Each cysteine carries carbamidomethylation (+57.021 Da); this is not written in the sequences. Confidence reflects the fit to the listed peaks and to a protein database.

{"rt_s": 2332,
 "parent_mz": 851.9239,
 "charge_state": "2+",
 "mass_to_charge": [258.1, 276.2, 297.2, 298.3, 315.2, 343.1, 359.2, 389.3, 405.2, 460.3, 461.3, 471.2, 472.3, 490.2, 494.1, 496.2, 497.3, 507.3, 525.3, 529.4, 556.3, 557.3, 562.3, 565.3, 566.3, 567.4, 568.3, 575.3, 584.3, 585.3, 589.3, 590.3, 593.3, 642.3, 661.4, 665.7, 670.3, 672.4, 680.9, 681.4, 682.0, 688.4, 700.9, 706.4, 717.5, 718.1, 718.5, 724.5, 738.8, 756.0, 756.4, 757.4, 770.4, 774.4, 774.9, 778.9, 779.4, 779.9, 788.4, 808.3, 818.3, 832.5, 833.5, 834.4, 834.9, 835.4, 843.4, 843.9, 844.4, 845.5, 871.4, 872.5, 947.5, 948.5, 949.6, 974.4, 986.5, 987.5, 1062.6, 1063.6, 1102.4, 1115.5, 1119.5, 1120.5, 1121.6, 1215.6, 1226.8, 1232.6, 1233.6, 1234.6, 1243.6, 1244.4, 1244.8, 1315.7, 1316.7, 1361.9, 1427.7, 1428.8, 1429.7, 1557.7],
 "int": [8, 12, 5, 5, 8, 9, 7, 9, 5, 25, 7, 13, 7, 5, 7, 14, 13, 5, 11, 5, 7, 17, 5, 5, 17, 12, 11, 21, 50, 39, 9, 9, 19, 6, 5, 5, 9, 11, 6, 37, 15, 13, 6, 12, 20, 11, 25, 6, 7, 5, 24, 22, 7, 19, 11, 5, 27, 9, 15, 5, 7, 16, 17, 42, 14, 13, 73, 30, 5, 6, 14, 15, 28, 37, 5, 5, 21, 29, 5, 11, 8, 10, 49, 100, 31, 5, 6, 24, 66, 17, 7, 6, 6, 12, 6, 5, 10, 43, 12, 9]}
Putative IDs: {"GVADKIGDDDKEAIEK": "99%"}
Elemental formula: C71H119N19O29 | Calculated mass: 1701.8421 Da | Error: -5.2 ppm | Explained intensity: 26% | Backbone bonds with an ion: 12 of 15 | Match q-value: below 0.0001
Peak identities: 276.2 (y2+) | 389.3 (y3+) | 460.3 (y4+) | 589.3 (y5+) | 717.5 (y6+) | 832.5 (y7+) | 947.5 (y8+) | 1062.6 (y9+) | 1119.5 (y10+) | 1232.6 (y11+) | 680.9 (y12++) | 343.1 (b4+) | 471.2 (b5+) | 584.3 (b6+) | 756.4 (b8+) | 871.4 (b9+) | 986.5 (b10+) | 1243.6 (b12+) | 1427.7 (b14+) | 778.9 (b15++) | 566.3 (b6-H2O+) | 315.2 (a4+) | 556.3 (a6+) | 461.3 (y4+ isotope) | 1244.4 (b12+ isotope)

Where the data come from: The sample derives from Prymnesium parvum. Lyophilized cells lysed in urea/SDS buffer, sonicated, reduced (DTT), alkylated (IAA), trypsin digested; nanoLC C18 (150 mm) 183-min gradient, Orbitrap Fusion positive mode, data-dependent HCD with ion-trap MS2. Experimental condition: strain: 12B1; material: lyophilized cell pellet; extract: tryptic peptides (urea/SDS lysate). Proteins were subjected to digestion with trypsin. Fragment spectra were generated by CID and measured on Orbitrap Fusion. The fragment scans are low resolution (about ±0.5 m/z).